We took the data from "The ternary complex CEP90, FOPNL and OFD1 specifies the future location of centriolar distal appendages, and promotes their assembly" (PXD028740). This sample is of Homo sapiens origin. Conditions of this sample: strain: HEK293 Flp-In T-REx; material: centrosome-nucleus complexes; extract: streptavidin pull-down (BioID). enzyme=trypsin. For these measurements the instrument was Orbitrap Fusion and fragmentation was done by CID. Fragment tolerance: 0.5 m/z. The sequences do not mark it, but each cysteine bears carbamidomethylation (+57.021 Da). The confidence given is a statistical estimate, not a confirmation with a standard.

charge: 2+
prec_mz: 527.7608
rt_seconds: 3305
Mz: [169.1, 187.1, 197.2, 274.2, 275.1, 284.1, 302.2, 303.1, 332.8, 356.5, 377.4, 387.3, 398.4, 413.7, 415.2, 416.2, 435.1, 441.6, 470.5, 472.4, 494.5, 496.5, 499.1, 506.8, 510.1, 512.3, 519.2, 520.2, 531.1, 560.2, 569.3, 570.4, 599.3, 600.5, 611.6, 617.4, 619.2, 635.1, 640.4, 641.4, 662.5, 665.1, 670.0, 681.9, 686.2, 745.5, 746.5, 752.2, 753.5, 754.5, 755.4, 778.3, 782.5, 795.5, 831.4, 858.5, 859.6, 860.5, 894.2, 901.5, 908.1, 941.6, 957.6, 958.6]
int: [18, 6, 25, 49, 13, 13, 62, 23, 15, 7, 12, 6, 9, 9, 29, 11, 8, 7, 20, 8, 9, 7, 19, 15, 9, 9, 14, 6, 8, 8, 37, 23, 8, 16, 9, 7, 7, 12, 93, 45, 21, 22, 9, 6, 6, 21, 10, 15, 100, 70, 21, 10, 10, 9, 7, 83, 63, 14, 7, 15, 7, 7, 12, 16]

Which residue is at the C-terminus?
It is lysine (K).

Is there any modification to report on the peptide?
Nope.

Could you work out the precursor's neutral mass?
Applying (m/z − 1.00728) × 2 yields 1053.507 Da.

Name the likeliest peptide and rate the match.
DWLAGPHMK
Confidence in the match: 99%

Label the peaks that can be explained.
753.5,y7
640.4,y6
302.2,b2
274.2,a2
641.4,y6 iso1
569.3,y5
415.2,b3 or y3
470.5,y8++
284.1,b2-H2O
377.4,y7++
512.3,y4
387.3,a3

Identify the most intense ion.
Identity of m/z 753.5: y7 - the last 7 residues (LAGPHMK), charge 1+.

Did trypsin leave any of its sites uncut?
There are none.